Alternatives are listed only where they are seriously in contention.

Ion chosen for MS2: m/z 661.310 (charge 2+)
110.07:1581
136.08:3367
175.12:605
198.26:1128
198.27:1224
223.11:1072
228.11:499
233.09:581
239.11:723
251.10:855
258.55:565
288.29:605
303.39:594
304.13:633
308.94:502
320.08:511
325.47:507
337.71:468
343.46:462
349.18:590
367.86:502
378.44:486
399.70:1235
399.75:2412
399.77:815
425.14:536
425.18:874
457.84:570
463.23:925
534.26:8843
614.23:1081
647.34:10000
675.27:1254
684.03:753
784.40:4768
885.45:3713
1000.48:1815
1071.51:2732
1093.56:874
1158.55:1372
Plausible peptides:
1. YSADTHIANSSR (0.99)
Chemical formula: C54H84N18O21; Backbone bonds with an ion: 10 of 11; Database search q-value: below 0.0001; Measured neutral mass: 1320.605 Da
Assigned peaks: 647.34 -> y6 | 534.26 -> y5 | 784.40 -> y7 | 885.45 -> y8 | 136.08 -> Imm-Y | 1071.51 -> y10 | 1000.48 -> y9 | 110.07 -> Imm-H | 1158.55 -> y11 | 675.27 -> b6 | 223.11 -> a2 | 463.23 -> y4 | 425.18 -> int ADTH | 251.10 -> b2 | 239.11 -> int TH | 304.13 -> b3-H2O | 175.12 -> y1 | 349.18 -> y3 | 233.09 -> b2-H2O

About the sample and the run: Organism(s): Schistosoma mansoni. Dissected worm fragments were sonicated, denatured with RapiGest, reduced, alkylated and trypsin-digested; 700 ng of peptides per run were separated over a 90 min gradient on a Q Exactive HF in positive mode with Top16 DDA. Recorded for this sample: material: esophageal fragment of adult worm; time: adult, 45 days after mouse infection. Proteins were subjected to digestion with trypsin. The mass spectrometer used for acquisition was Q Exactive HF.